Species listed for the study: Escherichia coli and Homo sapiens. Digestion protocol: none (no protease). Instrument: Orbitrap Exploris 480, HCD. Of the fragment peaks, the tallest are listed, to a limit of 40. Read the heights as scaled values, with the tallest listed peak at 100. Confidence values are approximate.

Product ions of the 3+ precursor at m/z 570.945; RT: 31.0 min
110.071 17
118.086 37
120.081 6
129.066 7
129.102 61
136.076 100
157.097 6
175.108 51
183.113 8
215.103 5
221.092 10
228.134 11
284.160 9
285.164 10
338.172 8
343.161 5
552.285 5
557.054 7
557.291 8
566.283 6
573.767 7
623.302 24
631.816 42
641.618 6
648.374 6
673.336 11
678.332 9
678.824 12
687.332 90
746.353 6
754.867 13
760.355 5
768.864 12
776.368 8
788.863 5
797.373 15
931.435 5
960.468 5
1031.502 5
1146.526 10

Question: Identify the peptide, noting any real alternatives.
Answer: GAVDADKHHSLGGQYGV, 0.99

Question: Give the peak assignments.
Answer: 110.071 [Imm-H]; 118.086 [y1]; 129.066 [b2]; 136.076 [Imm-Y]; 157.097 [y2-H2O]; 175.108 [y2]; 215.103 [int. VD]; 221.092 [int. YG]; 228.134 [b3]; 338.172 [y3]; 343.161 [b4]; 566.283 [b11 2+]; 623.302 [b13 2+]; 678.332 [b14-H2O 2+]; 678.824 [b14-NH3 2+]; 687.332 [b14 2+]; 760.355 [b15-NH3 2+]; 768.864 [b15 2+]; 776.368 [b8-H2O]; 788.863 [b16-NH3 2+]; 797.373 [b16 2+]; 931.435 [b9]

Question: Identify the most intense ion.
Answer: It is Imm-Y at m/z 136.076: the immonium ion of tyrosine.

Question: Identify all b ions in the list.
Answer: b2, b3, b4, b9, b11, b13, b14, b15 and b16.